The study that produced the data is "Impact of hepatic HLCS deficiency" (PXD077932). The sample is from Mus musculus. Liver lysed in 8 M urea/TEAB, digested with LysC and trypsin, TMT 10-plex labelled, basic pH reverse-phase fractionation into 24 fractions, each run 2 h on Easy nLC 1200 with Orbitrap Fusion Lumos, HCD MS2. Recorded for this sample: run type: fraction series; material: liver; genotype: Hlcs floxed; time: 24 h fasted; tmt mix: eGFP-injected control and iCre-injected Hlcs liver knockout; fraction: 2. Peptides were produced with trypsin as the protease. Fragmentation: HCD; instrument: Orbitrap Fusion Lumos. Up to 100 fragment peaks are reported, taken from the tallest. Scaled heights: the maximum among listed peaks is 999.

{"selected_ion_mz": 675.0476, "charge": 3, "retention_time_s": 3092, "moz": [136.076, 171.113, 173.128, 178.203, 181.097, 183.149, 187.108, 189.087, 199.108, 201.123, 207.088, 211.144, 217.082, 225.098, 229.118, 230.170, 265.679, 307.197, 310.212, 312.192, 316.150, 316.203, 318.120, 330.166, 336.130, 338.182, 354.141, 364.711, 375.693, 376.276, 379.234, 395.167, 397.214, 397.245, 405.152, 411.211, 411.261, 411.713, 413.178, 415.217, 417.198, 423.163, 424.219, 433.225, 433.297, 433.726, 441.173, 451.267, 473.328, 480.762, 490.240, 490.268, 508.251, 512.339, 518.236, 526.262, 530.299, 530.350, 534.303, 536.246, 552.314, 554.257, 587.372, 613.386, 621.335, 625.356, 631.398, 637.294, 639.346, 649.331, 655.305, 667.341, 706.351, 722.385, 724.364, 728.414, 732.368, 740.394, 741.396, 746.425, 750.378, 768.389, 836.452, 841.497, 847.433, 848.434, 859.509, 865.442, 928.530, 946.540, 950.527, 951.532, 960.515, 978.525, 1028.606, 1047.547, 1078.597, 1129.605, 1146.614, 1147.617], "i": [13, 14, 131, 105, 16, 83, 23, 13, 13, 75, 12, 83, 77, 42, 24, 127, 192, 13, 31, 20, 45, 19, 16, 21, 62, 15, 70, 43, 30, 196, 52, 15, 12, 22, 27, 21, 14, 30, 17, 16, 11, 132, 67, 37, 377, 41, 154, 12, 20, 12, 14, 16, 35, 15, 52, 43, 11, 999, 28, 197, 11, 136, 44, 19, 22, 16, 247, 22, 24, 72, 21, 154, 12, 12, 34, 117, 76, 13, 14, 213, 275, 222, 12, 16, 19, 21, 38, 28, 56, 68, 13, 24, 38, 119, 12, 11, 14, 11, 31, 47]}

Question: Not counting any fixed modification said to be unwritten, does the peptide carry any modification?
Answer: Yes. Modification list: a TMT 6/10/11-plex tag on K17.

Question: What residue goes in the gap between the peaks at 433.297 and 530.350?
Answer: Gap of 97.053 observed, consistent with residue mass 97.053 for proline (P).

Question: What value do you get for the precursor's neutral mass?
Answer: Using (m/z − 1.00728) × 3, the mass is 2022.121 Da.

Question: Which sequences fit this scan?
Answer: ESHSILTPLVSLDTPGK[TMT6plex]
ID confidence: confident

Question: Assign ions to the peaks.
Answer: int. TP-CO at 171.113, int. SI-CO at 173.128, int. TP-H2O at 181.097, int. PL-CO at 183.149, int. VS at 187.108, a2+ at 189.087, int. TP at 199.108, int. SI at 201.123, int. SH-H2O at 207.088, int. PL at 211.144, b2+ at 217.082, int. SH at 225.098, int. LD at 229.118, whole tag at 230.170, y3++ at 265.679, y4-H2O++ at 307.197, int. PLV at 310.212, int. LTP at 312.192, int. SLD at 316.150, y4++ at 316.203, int. LDT at 330.166, b3-H2O+ at 336.130, int. HSI at 338.182, b3+ at 354.141, y5-H2O++ at 364.711, b7-H2O++ at 375.693, y1+ at 376.276, int. PLVS at 397.245, int. TPLV at 411.261, a4+ at 413.178, int. VSLD at 415.217, int. SLDT at 417.198, b4-H2O+ at 423.163, b8-H2O++ at 424.219, b8++ at 433.225, y2+ at 433.297, b4+ at 441.173, int. HSIL at 451.267, b9-H2O++ at 480.762, y3-H2O+ at 512.339, a5+ at 526.262, b10-H2O++ at 530.299, y3+ at 530.350, b5-H2O+ at 536.246, b5+ at 554.257, y4-H2O+ at 613.386, int. PLVSLD at 625.356, y4+ at 631.398, a6+ at 639.346, b6-H2O+ at 649.331, b6+ at 667.341, y5-H2O+ at 728.414, a7+ at 740.394, y5+ at 746.425, b7-H2O+ at 750.378, b7+ at 768.389, y6-H2O+ at 841.497, b8-H2O+ at 847.433, y6+ at 859.509, b8+ at 865.442, y7-H2O+ at 928.530, y7+ at 946.540, a9+ at 950.527, b9-H2O+ at 960.515, b9+ at 978.525, b11-H2O+ at 1146.614

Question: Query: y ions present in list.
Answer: y1, y2, y3, y4, y5, y6 and y7.